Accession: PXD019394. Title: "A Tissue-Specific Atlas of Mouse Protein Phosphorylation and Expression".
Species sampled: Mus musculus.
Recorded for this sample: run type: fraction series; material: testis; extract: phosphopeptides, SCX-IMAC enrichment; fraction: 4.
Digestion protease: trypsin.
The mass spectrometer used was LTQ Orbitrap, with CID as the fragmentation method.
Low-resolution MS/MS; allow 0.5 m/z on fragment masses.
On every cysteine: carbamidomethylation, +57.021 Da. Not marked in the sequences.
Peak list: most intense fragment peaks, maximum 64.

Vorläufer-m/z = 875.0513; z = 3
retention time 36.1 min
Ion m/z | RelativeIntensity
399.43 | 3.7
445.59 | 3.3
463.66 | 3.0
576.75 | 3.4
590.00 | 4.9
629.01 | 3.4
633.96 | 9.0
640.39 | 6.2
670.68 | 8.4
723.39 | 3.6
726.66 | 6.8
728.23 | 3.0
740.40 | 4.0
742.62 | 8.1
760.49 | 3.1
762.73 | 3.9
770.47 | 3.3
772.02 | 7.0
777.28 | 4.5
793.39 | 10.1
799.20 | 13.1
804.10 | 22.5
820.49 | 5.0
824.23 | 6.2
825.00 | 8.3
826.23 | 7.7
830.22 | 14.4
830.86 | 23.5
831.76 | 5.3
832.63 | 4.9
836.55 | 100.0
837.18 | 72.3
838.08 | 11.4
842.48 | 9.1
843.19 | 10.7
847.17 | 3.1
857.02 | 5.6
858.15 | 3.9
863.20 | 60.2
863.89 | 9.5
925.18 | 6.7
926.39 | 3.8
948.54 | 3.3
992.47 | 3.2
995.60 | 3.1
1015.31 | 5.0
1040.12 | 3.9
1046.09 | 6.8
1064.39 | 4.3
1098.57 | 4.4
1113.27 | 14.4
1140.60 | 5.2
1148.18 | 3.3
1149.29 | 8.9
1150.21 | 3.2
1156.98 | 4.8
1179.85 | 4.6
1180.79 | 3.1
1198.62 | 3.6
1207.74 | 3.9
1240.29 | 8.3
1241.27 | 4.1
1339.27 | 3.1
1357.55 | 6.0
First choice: LPTSPSGSEDLSSVSSS(+79.97)PTSS(+79.97)PKTK - 0.30; else LPTSPSGSEDLSSVSS(+79.97)SPTSS(+79.97)PKTK - 0.10; else LPTSPSGSEDLSSVS(+79.97)SSPTSS(+79.97)PKTK - 0.10; else LPTSPSGSEDLSSVSSS(+79.97)PTS(+79.97)SPKTK - 0.05
The doubt is over which residue is modified.
Explained peaks (first sequence): y11++ at 633.96, y21+++ at 742.62, y14++ at 770.47, y23-H2O+++ at 799.20, y24+++ at 837.18, p-H3PO4+++ at 842.48, y21++ at 1113.27, b14+ at 1357.55